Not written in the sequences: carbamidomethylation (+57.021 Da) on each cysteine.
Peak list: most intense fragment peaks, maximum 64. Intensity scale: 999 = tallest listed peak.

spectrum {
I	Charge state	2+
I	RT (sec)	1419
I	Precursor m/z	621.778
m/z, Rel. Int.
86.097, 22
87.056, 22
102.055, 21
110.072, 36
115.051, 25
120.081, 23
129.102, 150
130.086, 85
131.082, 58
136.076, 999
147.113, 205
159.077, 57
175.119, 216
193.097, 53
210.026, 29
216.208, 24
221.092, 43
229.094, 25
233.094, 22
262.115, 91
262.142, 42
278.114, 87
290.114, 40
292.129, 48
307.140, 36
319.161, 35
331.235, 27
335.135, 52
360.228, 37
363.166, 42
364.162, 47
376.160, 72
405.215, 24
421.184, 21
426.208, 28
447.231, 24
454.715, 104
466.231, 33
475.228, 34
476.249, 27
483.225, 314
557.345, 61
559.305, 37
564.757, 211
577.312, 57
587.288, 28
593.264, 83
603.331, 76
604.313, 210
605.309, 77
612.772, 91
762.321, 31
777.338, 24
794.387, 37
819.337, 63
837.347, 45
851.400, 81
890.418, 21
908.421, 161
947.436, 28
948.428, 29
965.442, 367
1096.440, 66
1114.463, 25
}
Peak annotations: {"87.06": "a2", "115.05": "b2", "120.08": "immonium F", "129.10": "y1-18", "130.09": "y1-17", "136.08": "immonium Y", "147.11": "y1", "193.10": "internal GY-28", "221.09": "internal GY", "229.09": "internal GGGG", "262.14": "y2", "278.11": "b3", "307.14": "a4", "319.16": "y3", "335.14": "b4", "426.21": "y8^2", "454.72": "y9^2", "466.23": "y4", "483.23": "y10^2", "564.76": "y11^2", "593.26": "y12^2", "604.31": "y5-18", "605.31": "y5-17", "612.77": "parent-18^2", "794.39": "y7", "851.40": "y8", "890.42": "y9-18", "908.42": "y9", "947.44": "y10-18", "965.44": "y10", "1096.44": "b12"}
Shortlist:
- GGYGGGGDRFGDK - 99%
Mods: none | Bonds covered: 10 of 12 | Protein: Plectin/eS10 N-terminal domain-containing protein (Esi_0071_0067, D7G639) | Residues: 115-127 | Organism: Ectocarpus siliculosus | Residues whose order the peaks leave open: G7-R9

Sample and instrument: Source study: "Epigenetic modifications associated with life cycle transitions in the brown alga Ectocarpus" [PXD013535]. The sample derives from Ectocarpus siliculosus. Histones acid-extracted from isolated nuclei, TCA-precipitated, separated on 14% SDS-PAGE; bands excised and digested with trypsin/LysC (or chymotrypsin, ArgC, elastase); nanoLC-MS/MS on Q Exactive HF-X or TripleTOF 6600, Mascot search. Sample conditions: strain: Ec32; material: histones from isolated nuclei; extract: acid-extracted histones, SDS-PAGE gel band, protease digest. Enzymatic digestion was performed using trypsin. Instrument: Q Exactive HF-X (fragmentation by HCD).